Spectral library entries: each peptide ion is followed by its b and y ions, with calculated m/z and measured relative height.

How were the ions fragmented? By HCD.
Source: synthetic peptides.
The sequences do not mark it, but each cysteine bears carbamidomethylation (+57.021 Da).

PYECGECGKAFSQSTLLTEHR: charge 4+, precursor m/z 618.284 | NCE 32
1. (156.593, 2) y2^2
2. (175.119, 17) y1
3. (261.123, 18) b2
4. (271.638, 6) y4^2
5. (312.178, 34) y2
6. (328.180, 13) y5^2
7. (384.722, 5) y6^2
8. (390.166, 14) b3
9. (435.246, 3) y7^2
10. (441.220, 19) y3
11. (478.762, 4) y8^2
12. (542.268, 98) y4
13. (550.197, 8) b4
14. (576.726, 6) b10^2
15. (586.307, 2) y10^2
16. (607.218, 5) b5
17. (650.260, 9) b11^2
18. (655.352, 100) y5
19. (659.841, 1) y11^2
20. (693.776, 9) b12^2
21. (695.360, 2) y12^2
22. (736.261, 16) b6
23. (757.806, 8) b13^2
24. (759.407, 3) y13^2
25. (768.436, 41) y6
26. (787.918, 2) y14^2
27. (791.691, 2) y20^3
28. (801.322, 3) b14^2
29. (851.845, 3) b15^2
30. (867.933, 2) y15^2
31. (869.484, 14) y7
32. (896.291, 5) b7
33. (908.387, 2) b16^2
34. (932.455, 1) y16^2
35. (953.313, 2) b8
36. (956.516, 13) y8
37. (960.965, 5) y17^2
38. (1040.981, 4) y18^2
39. (1081.408, 2) b9
40. (1152.445, 2) b10
41. (1171.607, 2) y10
42. (1299.513, 2) b11
43. (1318.675, 2) y11

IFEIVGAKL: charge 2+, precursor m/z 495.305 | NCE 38
1. (132.102, 4) y1
2. (244.166, 2) y5^2
3. (260.197, 100) y2
4. (261.160, 73) b2
5. (331.234, 21) y3
6. (388.255, 81) y4
7. (390.202, 62) b3
8. (487.324, 69) y5
9. (503.286, 1) b4
10. (600.408, 29) y6
11. (729.451, 38) y7
12. (858.508, 2) b8
13. (876.519, 25) y8

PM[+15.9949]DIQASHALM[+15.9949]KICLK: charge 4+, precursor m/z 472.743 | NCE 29
1. (147.113, 35) y1
2. (245.095, 24) b2
3. (260.197, 18) y2
4. (267.159, 12) y4^2
5. (360.122, 29) b3
6. (377.212, 29) y9^3
7. (404.725, 6) y6^2
8. (406.223, 12) y10^3
9. (420.228, 59) y3
10. (429.902, 18) y11^3
11. (448.700, 18) b8^2
12. (461.267, 12) y7^2
13. (472.588, 53) y12^3
14. (484.219, 35) b9^2
15. (496.785, 41) y8^2
16. (510.283, 12) y13^3
17. (533.312, 82) y4
18. (540.761, 24) b10^2
19. (543.591, 6) b14^3
20. (548.625, 18) y14^3
21. (565.315, 71) y9^2
22. (581.286, 6) b15^3
23. (597.637, 24) y15^3
24. (601.265, 29) b5
25. (608.831, 65) y10^2
26. (614.278, 24) b11^2
27. (644.349, 100) y11^2
28. (661.407, 65) y5
29. (672.302, 18) b6
30. (678.326, 18) b12^2
31. (708.379, 35) y12^2
32. (764.921, 6) y13^2
33. (808.442, 6) y6
34. (921.526, 6) y7
35. (992.563, 12) y8

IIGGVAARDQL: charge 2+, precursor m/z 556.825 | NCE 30
1. (132.102, 3) y1
2. (227.175, 59) b2
3. (284.197, 3) b3
4. (341.218, 4) b4
5. (440.287, 4) b5
6. (443.741, 9) y9^2
7. (500.283, 2) y10^2
8. (511.324, 2) b6
9. (602.326, 2) y5
10. (673.363, 5) y6
11. (772.431, 2) y7
12. (829.453, 2) y8
13. (886.474, 100) y9
14. (999.558, 5) y10

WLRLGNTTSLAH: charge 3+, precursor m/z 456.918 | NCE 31
1. (156.077, 100) y1
2. (227.114, 33) y2
3. (264.642, 1) y5^2
4. (340.198, 10) y3
5. (370.714, 2) b6^2
6. (427.230, 36) y4
7. (456.272, 3) b3
8. (528.278, 18) y5
9. (535.291, 11) y10^2
10. (591.833, 38) y11^2
11. (626.377, 4) b5
12. (629.325, 6) y6
13. (740.420, 16) b6
14. (743.368, 2) y7
15. (800.390, 4) y8
16. (841.468, 5) b7
17. (1029.548, 2) b9

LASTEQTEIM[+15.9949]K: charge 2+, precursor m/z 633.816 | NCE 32
1. (147.113, 17) y1
2. (185.128, 100) b2
3. (272.160, 21) b3
4. (294.148, 44) y2
5. (383.194, 2) y6^2
6. (407.232, 32) y3
7. (447.715, 4) y7^2
8. (498.239, 5) y8^2
9. (502.251, 2) b5
10. (536.275, 23) y4
11. (541.755, 5) y9^2
12. (577.274, 4) y10^2
13. (630.309, 2) b6
14. (637.323, 51) y5
15. (765.381, 47) y6
16. (860.400, 5) b8
17. (894.424, 55) y7
18. (995.471, 33) y8
19. (1082.503, 93) y9
20. (1153.541, 29) y10

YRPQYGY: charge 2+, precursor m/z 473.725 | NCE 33
1. (182.081, 81) y1
2. (239.103, 34) y2
3. (273.145, 3) b4^2
4. (320.172, 26) b2
5. (402.166, 4) y3
6. (417.224, 3) b3
7. (545.283, 100) b4
8. (708.346, 21) b5
9. (765.368, 37) b6

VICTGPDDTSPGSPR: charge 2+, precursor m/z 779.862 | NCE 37
1. (175.119, 23) y1
2. (213.160, 30) b2
3. (272.172, 23) y2
4. (359.204, 14) y3
5. (373.190, 18) b3
6. (513.278, 84) y5
7. (600.310, 34) y6
8. (701.358, 100) y7
9. (816.385, 52) y8
10. (931.412, 21) y9
11. (1028.464, 92) y10
12. (1085.486, 100) y11
13. (1186.533, 60) y12
14. (1346.564, 36) y13

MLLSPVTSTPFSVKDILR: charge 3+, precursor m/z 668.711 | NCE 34
1. (175.119, 16) y1
2. (245.132, 81) b2
3. (288.203, 5) y2
4. (358.216, 17) b3
5. (401.287, 16) y3
6. (445.248, 9) b4
7. (516.314, 7) y4
8. (537.819, 26) y9^2
9. (588.343, 10) y10^2
10. (631.859, 8) y11^2
11. (644.409, 9) y5
12. (682.383, 47) y12^2
13. (731.917, 8) y13^2
14. (743.477, 5) y6
15. (780.443, 38) y14^2
16. (823.959, 17) y15^2
17. (830.509, 16) y7
18. (880.501, 3) y16^2
19. (977.578, 5) y8
20. (1074.631, 100) y9
21. (1175.678, 16) y10
22. (1262.710, 21) y11
23. (1363.758, 30) y12
24. (1462.826, 4) y13

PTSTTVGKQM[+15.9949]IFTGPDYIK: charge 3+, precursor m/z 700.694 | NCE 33
1. (147.113, 52) y1
2. (199.108, 86) b2
3. (260.197, 33) y2
4. (286.140, 16) b3
5. (387.187, 11) b4
6. (423.260, 41) y3
7. (450.743, 3) b9^2
8. (488.235, 12) b5
9. (524.261, 10) b10^2
10. (538.287, 4) y4
11. (580.803, 2) b11^2
12. (587.304, 16) b6
13. (635.340, 30) y5
14. (644.325, 3) b7
15. (664.831, 3) y11^2
16. (692.361, 86) y6
17. (704.861, 3) b13^2
18. (728.879, 11) y12^2
19. (733.371, 21) b14^2
20. (757.390, 33) y13^2
21. (772.420, 9) b8
22. (793.409, 90) y7
23. (806.924, 19) y14^2
24. (839.411, 7) b16^2
25. (857.448, 23) y15^2
26. (900.479, 5) b9
27. (907.971, 15) y16^2
28. (940.477, 100) y8
29. (951.487, 44) y17^2
30. (1002.011, 27) y18^2
31. (1047.514, 6) b10
32. (1053.562, 35) y9
33. (1160.598, 3) b11
34. (1200.597, 17) y10
35. (1307.666, 3) b12
36. (1328.656, 17) y11
37. (1456.750, 4) y12
38. (1513.772, 13) y13

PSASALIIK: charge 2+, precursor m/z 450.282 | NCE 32
1. (147.113, 57) y1
2. (185.092, 29) b2
3. (256.129, 10) b3
4. (260.197, 43) y2
5. (343.161, 6) b4
6. (373.281, 25) y3
7. (414.198, 24) b5
8. (486.365, 11) y4
9. (527.282, 53) b6
10. (557.402, 7) y5
11. (640.366, 13) b7
12. (644.434, 21) y6
13. (715.471, 43) y7
14. (802.503, 100) y8

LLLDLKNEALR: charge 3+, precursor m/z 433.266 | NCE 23
1. (227.175, 15) b2
2. (359.240, 1) y3
3. (365.714, 2) y6^2
4. (422.256, 14) y7^2
5. (455.286, 1) b4
6. (479.769, 13) y8^2
7. (488.283, 1) y4
8. (536.311, 100) y9^2
9. (592.854, 26) y10^2
10. (602.326, 5) y5
11. (730.421, 2) y6

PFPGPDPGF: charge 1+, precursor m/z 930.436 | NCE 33
1. (245.128, 10) b2
2. (320.160, 49) y3
3. (399.203, 3) b4
4. (435.187, 4) y4
5. (532.240, 13) y5
6. (589.262, 9) y6
7. (611.282, 8) b6
8. (686.314, 100) y7
9. (833.383, 14) y8